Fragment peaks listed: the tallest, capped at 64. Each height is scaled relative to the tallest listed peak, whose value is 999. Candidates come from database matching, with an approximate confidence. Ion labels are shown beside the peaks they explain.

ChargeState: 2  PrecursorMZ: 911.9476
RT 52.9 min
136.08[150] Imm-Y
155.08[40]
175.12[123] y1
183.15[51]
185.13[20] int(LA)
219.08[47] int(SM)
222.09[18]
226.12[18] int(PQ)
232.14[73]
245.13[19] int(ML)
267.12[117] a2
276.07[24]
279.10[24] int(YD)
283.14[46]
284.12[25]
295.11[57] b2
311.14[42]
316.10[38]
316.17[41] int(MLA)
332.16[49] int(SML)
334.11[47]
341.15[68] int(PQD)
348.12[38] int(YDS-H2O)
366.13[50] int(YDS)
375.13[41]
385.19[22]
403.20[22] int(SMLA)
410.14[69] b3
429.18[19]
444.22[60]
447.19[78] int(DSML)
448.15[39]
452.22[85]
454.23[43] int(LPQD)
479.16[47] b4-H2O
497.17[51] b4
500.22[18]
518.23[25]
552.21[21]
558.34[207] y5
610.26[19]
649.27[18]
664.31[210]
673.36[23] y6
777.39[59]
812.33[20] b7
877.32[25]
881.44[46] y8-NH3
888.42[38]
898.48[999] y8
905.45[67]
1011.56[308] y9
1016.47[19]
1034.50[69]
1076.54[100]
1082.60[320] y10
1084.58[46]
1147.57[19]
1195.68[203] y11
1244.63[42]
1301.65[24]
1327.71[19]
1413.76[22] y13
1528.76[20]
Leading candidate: MYDSMLALPQDLQAAR
Confidence: 0.99
Modifications: none
Chemical formula: C78H127N21O25S2
Theoretical neutral mass: 1821.8753 Da
Share of listed intensity explained: 68%
Cleavages seen: 10 of 15
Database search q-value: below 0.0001
Taxon: Mus musculus
Observed mass: 1821.881 Da
Residues the ladder does not order: M1-Y2, P9-Q10, L12-A15

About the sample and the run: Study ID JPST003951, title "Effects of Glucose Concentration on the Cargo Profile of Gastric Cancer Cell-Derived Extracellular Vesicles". The sample was prepared from Mus musculus. Sample conditions: strain: GAN-KP gastric cancer cells; material: extracellular vesicles from conditioned medium. The protein sample was treated with trypsin for digestion. The experiment used Q Exactive as its mass spectrometer.